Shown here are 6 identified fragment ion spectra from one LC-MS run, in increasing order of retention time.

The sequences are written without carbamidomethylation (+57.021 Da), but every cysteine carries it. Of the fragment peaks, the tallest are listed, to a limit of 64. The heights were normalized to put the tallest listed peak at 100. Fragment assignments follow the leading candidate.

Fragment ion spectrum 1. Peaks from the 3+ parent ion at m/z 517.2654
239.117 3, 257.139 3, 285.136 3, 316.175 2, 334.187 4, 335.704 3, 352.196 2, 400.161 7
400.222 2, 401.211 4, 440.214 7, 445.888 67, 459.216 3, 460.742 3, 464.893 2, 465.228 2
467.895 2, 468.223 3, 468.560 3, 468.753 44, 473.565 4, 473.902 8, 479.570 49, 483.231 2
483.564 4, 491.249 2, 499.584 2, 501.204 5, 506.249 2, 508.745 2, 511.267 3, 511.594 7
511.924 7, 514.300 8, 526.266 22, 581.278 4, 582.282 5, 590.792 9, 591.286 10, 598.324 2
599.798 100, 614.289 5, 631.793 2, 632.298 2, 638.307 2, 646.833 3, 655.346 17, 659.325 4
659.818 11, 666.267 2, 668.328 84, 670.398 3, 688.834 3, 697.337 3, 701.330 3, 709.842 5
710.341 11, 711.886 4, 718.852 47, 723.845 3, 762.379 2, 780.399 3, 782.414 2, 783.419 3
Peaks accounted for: y3+ = 401.211, y4+ = 514.300, y5+ = 670.398, y5++ = 335.704, y6++ = 400.222, y7++ = 468.753, y8++ = 526.266, y9++ = 599.798, y10++ = 668.328, y10+++ = 445.888, y11++ = 718.852, y11+++ = 479.570, b3+ = 352.196, b5+ = 614.289, y6-NH3+ = 782.414, y9-H2O++ = 590.792, y9-NH3++ = 591.286, y10-H2O++ = 659.325, y10-NH3++ = 659.818, y11-H2O++ = 709.842, y11-NH3++ = 710.341, b3-H2O+ = 334.187, precursor-H2O+++ = 511.267, precursor-NH3+++ = 511.594, int(HFD) = 400.161, int(THFD) = 501.204, precursor-NH3+++ 13C = 511.924
Assignment: ITHFDHERIPER
Match confidence: 99%
Error: -3.4 ppm
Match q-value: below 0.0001

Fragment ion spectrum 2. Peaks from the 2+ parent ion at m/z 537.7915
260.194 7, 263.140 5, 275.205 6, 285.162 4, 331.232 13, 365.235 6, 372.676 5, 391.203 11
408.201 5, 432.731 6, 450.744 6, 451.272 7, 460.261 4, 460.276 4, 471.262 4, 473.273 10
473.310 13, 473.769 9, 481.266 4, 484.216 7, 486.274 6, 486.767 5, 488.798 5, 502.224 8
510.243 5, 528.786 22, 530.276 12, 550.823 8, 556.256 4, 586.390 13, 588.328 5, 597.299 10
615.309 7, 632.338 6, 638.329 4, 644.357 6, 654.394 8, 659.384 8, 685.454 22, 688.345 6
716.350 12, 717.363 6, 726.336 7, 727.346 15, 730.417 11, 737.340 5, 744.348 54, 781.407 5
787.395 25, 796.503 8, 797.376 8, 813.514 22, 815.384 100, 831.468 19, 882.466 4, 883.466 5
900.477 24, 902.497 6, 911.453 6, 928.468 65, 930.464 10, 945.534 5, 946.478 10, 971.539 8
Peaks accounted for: y2+ = 260.194, y3+ = 331.232, y4+ = 460.276, y6++ = 365.235, y8+ = 945.534, y8++ = 473.273, b4+ = 502.224, b5+ = 615.309, b6+ = 744.348, b6++ = 372.676, b7+ = 815.384, b7++ = 408.201, b8+ = 928.468, b4-H2O+ = 484.216, b5-H2O+ = 597.299, b6-H2O+ = 726.336, b7-H2O+ = 797.376, b8-NH3+ = 911.453, a7+ = 787.395, a8+ = 900.477, precursor-H2O++ = 528.786
Assignment: ETDRLEALK
Match confidence: 99%
Error: -3.0 ppm
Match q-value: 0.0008

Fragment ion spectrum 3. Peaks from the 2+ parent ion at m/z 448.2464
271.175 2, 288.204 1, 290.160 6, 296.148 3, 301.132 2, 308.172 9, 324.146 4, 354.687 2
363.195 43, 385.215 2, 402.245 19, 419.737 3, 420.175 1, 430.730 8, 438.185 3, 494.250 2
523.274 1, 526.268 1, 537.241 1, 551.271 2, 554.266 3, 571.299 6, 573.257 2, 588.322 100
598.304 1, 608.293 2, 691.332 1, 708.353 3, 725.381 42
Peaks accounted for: y2+ = 288.204, y3+ = 402.245, y4+ = 588.322, y5+ = 725.381, y5++ = 363.195, y6++ = 419.737, b3+ = 308.172, b4+ = 494.250, b5+ = 608.293, y2-NH3+ = 271.175, y3-NH3+ = 385.215, y4-NH3+ = 571.299, y5-NH3+ = 708.353, b3-H2O+ = 290.160, int(HW-CO) = 296.148, int(HW) = 324.146, int(HWN) = 438.185, int(IHWN) = 551.271
Assignment: GIHWNIR
Match confidence: 95%
Error: -4.7 ppm

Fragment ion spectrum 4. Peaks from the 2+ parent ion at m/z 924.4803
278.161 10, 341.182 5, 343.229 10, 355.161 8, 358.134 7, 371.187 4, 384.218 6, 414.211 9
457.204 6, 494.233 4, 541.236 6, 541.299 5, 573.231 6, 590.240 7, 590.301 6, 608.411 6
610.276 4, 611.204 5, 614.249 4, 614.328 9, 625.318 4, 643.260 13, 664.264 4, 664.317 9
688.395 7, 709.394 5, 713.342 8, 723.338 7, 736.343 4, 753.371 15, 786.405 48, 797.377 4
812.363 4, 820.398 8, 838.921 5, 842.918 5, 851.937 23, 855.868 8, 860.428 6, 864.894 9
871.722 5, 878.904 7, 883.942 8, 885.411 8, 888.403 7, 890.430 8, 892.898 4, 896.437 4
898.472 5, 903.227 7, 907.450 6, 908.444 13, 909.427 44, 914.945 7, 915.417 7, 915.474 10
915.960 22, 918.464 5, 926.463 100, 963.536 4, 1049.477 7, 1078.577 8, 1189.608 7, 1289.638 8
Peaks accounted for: y3+ = 343.229, y8+ = 963.536, y9+ = 1078.577, y13++ = 786.405, b3+ = 414.211, b7+ = 885.411, b10+ = 1289.638, b12++ = 753.371, y5-H2O+ = 541.299, y10-NH3+ = 1189.608, b14-NH3++ = 842.918, precursor-H2O++ = 915.474, precursor-NH3++ = 915.960, int(HDLQ) = 494.233
Assignment: YIHDLQDYIKDTPVK
Match confidence: 90%
Error: -0.3 ppm
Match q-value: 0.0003

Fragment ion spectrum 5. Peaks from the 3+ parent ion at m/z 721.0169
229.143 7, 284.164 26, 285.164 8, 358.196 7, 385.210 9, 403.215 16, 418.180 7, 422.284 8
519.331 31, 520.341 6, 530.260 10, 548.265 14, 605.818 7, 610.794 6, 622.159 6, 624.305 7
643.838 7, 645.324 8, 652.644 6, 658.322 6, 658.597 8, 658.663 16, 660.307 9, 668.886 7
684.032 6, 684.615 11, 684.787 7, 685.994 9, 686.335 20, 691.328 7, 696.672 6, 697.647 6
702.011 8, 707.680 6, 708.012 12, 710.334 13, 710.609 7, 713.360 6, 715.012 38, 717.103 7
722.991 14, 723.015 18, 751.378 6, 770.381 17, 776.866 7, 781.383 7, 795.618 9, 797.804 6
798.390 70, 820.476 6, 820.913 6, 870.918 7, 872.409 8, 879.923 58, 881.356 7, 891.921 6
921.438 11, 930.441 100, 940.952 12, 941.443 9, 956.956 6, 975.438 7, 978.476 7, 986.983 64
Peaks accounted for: y3+ = 422.284, y4+ = 519.331, y14++ = 798.390, y15++ = 879.923, y16++ = 930.441, y17++ = 986.983, b4+ = 403.215, y15-H2O++ = 870.918, y16-H2O++ = 921.438, y17-NH3++ = 978.476, b3-H2O+ = 284.164, b4-H2O+ = 385.210, b5-H2O+ = 548.265, precursor-H2O+++ = 715.012
Assignment: STLTYGDVDFDQSNVPFKK
Match confidence: 90%
Error: -4.0 ppm
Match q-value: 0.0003

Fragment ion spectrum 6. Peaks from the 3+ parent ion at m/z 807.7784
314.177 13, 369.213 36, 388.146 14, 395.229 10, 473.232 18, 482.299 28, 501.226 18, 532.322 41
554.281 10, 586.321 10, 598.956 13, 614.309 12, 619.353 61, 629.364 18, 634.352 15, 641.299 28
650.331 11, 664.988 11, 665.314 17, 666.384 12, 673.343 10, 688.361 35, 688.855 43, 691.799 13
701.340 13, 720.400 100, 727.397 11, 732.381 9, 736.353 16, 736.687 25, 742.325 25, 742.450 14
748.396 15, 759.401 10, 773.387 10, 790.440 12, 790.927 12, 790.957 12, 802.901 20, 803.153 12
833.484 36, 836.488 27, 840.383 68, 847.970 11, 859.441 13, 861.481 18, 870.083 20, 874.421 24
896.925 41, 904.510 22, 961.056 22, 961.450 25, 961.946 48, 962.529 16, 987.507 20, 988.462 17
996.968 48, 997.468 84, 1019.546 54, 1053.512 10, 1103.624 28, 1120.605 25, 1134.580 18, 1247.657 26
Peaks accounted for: y3+ = 395.229, y6+ = 666.384, y8+ = 836.488, y15++ = 847.970, y16++ = 904.510, y17++ = 961.056, y20++ = 1103.624, b4+ = 388.146, b5+ = 501.226, b6+ = 614.309, b7+ = 727.397, a5+ = 473.232, a6+ = 586.321
Assignment: SQGDIILDKPLYELGITGIFTK
Match confidence: 90%
Error: -2.9 ppm
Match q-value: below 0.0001
Probably co-isolated: SPAIIFIDEIDAVGR [z=2] - b4+ = 369.213, b5+ = 482.299, b6+ = 629.364, b7+ = 742.450, y7+ = 759.401, y8+ = 874.421, y9+ = 987.507, y10+ = 1134.580, y11+ = 1247.657

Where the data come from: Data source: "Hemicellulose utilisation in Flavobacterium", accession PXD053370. The sample was prepared from Flavobacterium sp. F52. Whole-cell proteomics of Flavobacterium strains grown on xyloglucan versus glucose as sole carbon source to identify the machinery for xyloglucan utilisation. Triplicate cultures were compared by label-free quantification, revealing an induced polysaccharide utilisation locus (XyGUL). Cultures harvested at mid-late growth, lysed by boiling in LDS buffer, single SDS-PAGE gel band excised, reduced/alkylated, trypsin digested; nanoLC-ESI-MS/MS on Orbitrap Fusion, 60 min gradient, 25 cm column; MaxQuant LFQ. Sample details: strain: DSM2064 (UW101); material: whole cells; medium: minimal A medium with xyloglucan. Proteolysis was carried out with trypsin. Instrument: Orbitrap Fusion.